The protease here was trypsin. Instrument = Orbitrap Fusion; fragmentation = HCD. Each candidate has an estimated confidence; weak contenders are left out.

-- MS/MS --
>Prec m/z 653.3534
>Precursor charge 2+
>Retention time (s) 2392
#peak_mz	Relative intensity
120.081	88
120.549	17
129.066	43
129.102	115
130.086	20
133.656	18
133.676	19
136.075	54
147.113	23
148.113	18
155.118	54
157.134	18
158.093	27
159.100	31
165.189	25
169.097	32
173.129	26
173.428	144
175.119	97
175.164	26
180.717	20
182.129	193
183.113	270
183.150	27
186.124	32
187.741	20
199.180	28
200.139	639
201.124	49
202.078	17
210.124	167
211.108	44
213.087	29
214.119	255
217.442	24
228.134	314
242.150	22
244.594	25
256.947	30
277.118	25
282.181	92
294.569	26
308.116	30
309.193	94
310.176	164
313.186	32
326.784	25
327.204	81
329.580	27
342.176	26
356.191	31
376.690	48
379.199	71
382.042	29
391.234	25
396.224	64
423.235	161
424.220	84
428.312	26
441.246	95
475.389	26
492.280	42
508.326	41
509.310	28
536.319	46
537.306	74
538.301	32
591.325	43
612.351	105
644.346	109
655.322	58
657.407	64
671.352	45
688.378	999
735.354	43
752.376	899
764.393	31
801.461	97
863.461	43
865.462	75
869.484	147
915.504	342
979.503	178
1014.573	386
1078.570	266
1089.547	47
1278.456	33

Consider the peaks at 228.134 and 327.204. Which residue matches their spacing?
A residue mass of 99.068, that of valine (V), matches the observed gap of 99.070.

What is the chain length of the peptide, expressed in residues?
The peptide is 11 residues long.

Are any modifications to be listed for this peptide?
Yes, list oxidation on M9.

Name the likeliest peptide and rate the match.
QVVNIPSFM[Oxidation]VR
Probability correct: 99%
Alternatives: none found

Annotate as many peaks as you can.
120.081 [Imm-F], 158.093 [y(1)-NH3], 175.119 [y(1)], 186.124 [int(VN-CO)], 200.139 [a(2)], 210.124 [b(2)-H2O], 211.108 [b(2)-NH3], 214.119 [int(VN)], 228.134 [b(2)], 309.193 [b(3)-H2O], 310.176 [b(3)-NH3], 313.186 [int(VVN)], 327.204 [b(3)], 376.690 [y(6)++], 423.235 [b(4)-H2O], 424.220 [b(4)-NH3], 441.246 [b(4)], 536.319 [b(5)-H2O], 537.306 [b(5)-NH3], 591.325 [y(5)-CH4SO], 644.346 [precursor-H2O++], 655.322 [y(5)], 688.378 [y(6)-CH4SO], 735.354 [y(6)-NH3], 752.376 [y(6)], 801.461 [y(7)-CH4SO], 865.462 [y(7)], 915.504 [y(8)-CH4SO], 979.503 [y(8)], 1014.573 [y(9)-CH4SO], 1078.570 [y(9)]

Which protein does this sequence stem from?
Uncharacterized protein (BVRB_5g126750, A0A0J8B936, Beta vulgaris), residues 141 to 151.